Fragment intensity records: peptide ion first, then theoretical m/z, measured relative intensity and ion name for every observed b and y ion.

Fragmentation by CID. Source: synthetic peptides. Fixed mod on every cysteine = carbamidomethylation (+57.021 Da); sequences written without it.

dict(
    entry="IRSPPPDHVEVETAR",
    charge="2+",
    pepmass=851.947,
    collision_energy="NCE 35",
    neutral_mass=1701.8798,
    peakList=[(270.192, 3, "b2"), (347.204, 4, "y3"), (357.224, 7, "b3"), (450.738, 1, "b8++"), (564.793, 2, "b10++"), (575.315, 11, "y5"), (576.786, 3, "y10++"), (614.328, 2, "b11++"), (625.312, 5, "y11++"), (648.383, 1, "b6"), (673.839, 8, "y12++"), (678.849, 2, "b12++"), (704.357, 3, "y6"), (717.355, 6, "y13++"), (729.373, 1, "b13++"), (763.410, 83, "b7"), (764.891, 2, "b14++"), (803.426, 7, "y7"), (900.469, 2, "b8"), (940.485, 100, "y8"), (999.537, 1, "b9"), (1128.580, 10, "b10"), (1152.564, 4, "y10"), (1249.617, 4, "y11"), (1346.670, 21, "y12"), (1356.691, 5, "b12"), (1433.702, 10, "y13"), (1528.775, 2, "b14")]
)

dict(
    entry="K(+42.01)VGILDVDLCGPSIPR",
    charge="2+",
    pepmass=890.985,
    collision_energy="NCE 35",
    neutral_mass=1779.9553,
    peakList=[(270.181, 7, "b2"), (272.172, 24, "y2"), (327.203, 13, "b3"), (385.256, 6, "y3"), (440.287, 19, "b4"), (472.288, 1, "y4"), (498.292, 5, "b9++"), (553.371, 18, "b5"), (569.341, 31, "y5"), (626.362, 61, "y6"), (668.398, 15, "b6"), (671.345, 1, "y12++"), (727.887, 1, "y13++"), (756.398, 4, "y14++"), (767.466, 19, "b7"), (786.393, 46, "y7"), (805.932, 2, "y15++"), (882.493, 11, "b8"), (899.477, 28, "y8"), (995.577, 15, "b9"), (1014.504, 77, "y9"), (1113.572, 35, "y10"), (1155.608, 23, "b10"), (1212.629, 16, "b11"), (1228.599, 88, "y11"), (1341.683, 100, "y12"), (1396.714, 5, "b13"), (1454.767, 8, "y13"), (1509.798, 43, "b14"), (1511.789, 53, "y14"), (1606.851, 1, "b15")]
)

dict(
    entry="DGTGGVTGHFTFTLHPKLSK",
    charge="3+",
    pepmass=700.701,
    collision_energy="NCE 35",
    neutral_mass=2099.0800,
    peakList=[(234.145, 2, "y2"), (274.103, 3, "b3"), (286.692, 1, "y5++"), (347.229, 3, "y3"), (355.221, 5, "y6++"), (388.146, 4, "b5"), (411.763, 2, "y7++"), (462.287, 4, "y8++"), (475.324, 2, "y4"), (487.215, 7, "b6"), (515.733, 4, "b11++"), (535.821, 3, "y9++"), (572.377, 29, "y5"), (586.345, 7, "y10++"), (588.262, 6, "b7"), (589.267, 4, "b12++"), (639.791, 5, "b13++"), (645.284, 7, "b8"), (659.880, 5, "y11++"), (709.436, 10, "y6"), (728.409, 11, "y12++"), (756.920, 23, "y13++"), (764.863, 12, "b15++"), (782.343, 2, "b9"), (807.444, 100, "y14++"), (813.389, 2, "b16++"), (822.520, 6, "y7"), (856.978, 21, "y15++"), (877.436, 8, "b17++"), (885.489, 51, "y16++"), (913.999, 94, "y17++"), (923.567, 8, "y8"), (929.411, 6, "b10"), (933.979, 4, "b18++"), (964.523, 8, "y18++"), (977.495, 20, "b19++"), (1030.459, 3, "b11"), (1070.636, 3, "y9"), (1171.683, 3, "y10"), (1177.527, 3, "b12"), (1278.575, 1, "b13"), (1391.659, 4, "b14")]
)